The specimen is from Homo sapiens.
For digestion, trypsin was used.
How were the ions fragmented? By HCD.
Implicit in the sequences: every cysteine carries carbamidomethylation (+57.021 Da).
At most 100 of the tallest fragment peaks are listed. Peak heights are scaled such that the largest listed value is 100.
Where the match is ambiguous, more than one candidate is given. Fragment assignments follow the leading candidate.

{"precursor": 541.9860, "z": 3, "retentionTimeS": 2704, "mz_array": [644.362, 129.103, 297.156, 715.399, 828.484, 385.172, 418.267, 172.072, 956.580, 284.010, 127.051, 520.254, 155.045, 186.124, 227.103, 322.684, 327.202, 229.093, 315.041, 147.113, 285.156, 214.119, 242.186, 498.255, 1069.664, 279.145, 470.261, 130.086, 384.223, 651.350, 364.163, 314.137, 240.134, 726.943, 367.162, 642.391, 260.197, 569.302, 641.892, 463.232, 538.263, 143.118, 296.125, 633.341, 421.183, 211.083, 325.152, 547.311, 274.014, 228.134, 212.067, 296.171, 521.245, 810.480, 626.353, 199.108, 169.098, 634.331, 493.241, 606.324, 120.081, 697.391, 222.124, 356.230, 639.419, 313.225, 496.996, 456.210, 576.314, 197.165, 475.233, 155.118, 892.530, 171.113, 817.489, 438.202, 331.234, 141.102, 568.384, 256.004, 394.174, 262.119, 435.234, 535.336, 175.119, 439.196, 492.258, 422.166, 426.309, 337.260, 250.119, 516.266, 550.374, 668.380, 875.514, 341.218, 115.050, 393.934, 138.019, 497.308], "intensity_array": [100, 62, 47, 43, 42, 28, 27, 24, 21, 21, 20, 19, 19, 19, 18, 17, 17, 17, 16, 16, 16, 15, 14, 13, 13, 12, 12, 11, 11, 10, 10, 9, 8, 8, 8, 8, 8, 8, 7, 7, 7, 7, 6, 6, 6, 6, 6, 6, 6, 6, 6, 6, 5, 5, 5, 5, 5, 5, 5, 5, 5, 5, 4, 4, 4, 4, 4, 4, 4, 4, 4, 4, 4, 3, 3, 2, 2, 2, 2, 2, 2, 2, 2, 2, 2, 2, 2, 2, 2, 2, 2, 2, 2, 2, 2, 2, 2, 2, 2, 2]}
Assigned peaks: 147.11 y1 +K; 260.20 y2 +I; 331.23 y3 +A; 418.27 y4 +S; 547.31 y5 +E; 644.36 y6 +P; 322.68 y6 2+; 715.40 y7 +A; 828.48 y8 +I; 956.58 y9 +K; 1069.66 y10 +L; 535.34 y10 2+; 641.89 y12 2+ +NV; 726.94 y14 2+ +GI; 172.07 b2 +GN; 229.09 b3 +G; 668.38 b7; 129.10 y1-H2O; 130.09 y1-NH3; 242.19 y2-H2O; 313.23 y3-H2O; 626.35 y6-H2O; 697.39 y7-H2O; 810.48 y8-H2O; 155.05 b2-NH3; 211.08 b3-H2O; 212.07 b3-NH3; 325.15 b4-NH3; 439.20 b5-NH3; 538.26 b6-NH3; 651.35 b7-NH3; 892.53 b9-NH3; 141.10 AP-CO internal; 143.12 GI-CO internal; 169.10 AP internal; 171.11 GI internal; 186.12 NV-CO internal; 199.11 PE-CO internal; 214.12 NV internal; 227.10 PE internal; 228.13 IN internal; 285.16 NGI internal; 296.13 PES-H2O internal; 314.14 PES internal; 327.20 INV internal; 384.22 GINV internal; 385.17 APES internal; 426.31 LKIA internal; 498.26 PESAI internal; 642.39 y12 2+ 13C
Rank 1: GNGINVLKIAPESAIK
Chance of being right: 99%
Competing matches: none
Theoretical neutral mass: 1622.9356 Da